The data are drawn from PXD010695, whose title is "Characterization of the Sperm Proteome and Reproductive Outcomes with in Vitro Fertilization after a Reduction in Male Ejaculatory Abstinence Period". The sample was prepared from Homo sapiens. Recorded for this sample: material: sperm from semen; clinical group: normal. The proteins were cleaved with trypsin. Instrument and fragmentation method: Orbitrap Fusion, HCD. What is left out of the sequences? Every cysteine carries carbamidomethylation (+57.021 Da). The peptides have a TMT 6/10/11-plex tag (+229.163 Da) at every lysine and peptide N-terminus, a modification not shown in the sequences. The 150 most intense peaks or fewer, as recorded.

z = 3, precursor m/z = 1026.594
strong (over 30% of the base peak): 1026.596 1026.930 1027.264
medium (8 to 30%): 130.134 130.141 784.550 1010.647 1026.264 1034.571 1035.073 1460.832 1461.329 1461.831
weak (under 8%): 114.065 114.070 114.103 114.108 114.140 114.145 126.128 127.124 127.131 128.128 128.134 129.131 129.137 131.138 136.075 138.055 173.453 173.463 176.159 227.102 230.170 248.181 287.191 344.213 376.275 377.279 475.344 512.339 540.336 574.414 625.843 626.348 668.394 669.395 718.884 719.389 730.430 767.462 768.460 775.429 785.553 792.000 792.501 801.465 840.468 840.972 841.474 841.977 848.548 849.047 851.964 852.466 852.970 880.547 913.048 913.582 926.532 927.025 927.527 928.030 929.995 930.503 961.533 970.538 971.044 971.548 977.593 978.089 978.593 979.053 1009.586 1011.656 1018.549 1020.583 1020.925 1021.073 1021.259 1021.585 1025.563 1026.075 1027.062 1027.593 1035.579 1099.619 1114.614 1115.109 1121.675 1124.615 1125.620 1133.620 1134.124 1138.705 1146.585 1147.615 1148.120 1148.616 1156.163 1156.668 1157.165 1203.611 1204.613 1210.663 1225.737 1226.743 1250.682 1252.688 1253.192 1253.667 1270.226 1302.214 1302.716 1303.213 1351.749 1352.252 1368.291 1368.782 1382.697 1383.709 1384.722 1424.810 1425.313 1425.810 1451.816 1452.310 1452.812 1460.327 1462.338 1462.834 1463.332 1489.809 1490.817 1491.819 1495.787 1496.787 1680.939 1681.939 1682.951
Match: GGPVQVLEDEELKSQPEPLVVK [0.99]
Modifications: only the fixed ones
Formula: C130[13C]12H236N29[15N]3O42
Calculated monoisotopic mass: 3076.7629 Da
Matched intensity: 76%
Organism: Homo sapiens
Annotation: y1 376.275 | y2 475.344 | y3 574.414 | y5 784.550 | y7 1010.647 | y8 1138.705 | y9 1225.737 | y10++ 792.000 | y11++ 848.548 | y13++ 977.593 | y15++ 1099.619 | y16++ 1156.163 | b1 287.191 | b2 344.213 | b4 540.336 | b5 668.394 | b6 767.462 | b7 880.547 | b8 1009.586 | b9 1124.615 | b10 1253.667 | b11 1382.697 | b12 1495.787 | b13++ 927.025 | b14++ 970.538 | b15++ 1034.571 | b17++ 1147.615 | b19++ 1252.688 | b20++ 1302.214 | b21++ 1351.749 | y8-NH3 1121.675 | b14-H2O++ 961.533 | a4 512.339 | p-H2O+++ 1020.583 | p+++ 1026.596 | internal-PE 227.102 | cleaved tag 230.170 | reporter 126.128 | reporter 127.124 | reporter 127.131 | reporter 128.128 | reporter 128.134 | reporter 129.131 | reporter 129.137 | reporter 130.134 | reporter 130.141 | reporter 131.138 | y1 iso1 377.279 | b5 iso1 669.395 | b6 iso1 768.460 | y5 iso1 785.553 | y10++ iso1 792.501 | y11++ iso1 849.047 | b13++ iso1 927.527 | b13++ iso2 928.030 | b14++ iso1 971.044 | b14++ iso2 971.548 | y13++ iso1 978.089 | y13++ iso2 978.593 | y7 iso1 1011.656 | p-H2O+++ iso1 1020.925 | p-H2O+++ iso2 1021.259 | p-H2O+++ iso3 1021.585 | p+++ iso1 1026.930 | p+++ iso2 1027.264 | p+++ iso3 1027.593 | b15++ iso1 1035.073 | b15++ iso2 1035.579 | b9 iso1 1125.620 | b17++ iso1 1148.120 | b17++ iso2 1148.616 | y16++ iso1 1156.668 | y16++ iso2 1157.165 | y9 iso1 1226.743 | b19++ iso1 1253.192 | b20++ iso1 1302.716 | b20++ iso2 1303.213 | b21++ iso1 1352.252 | b11 iso1 1383.709 | b11 iso2 1384.722 | b12 iso1 1496.787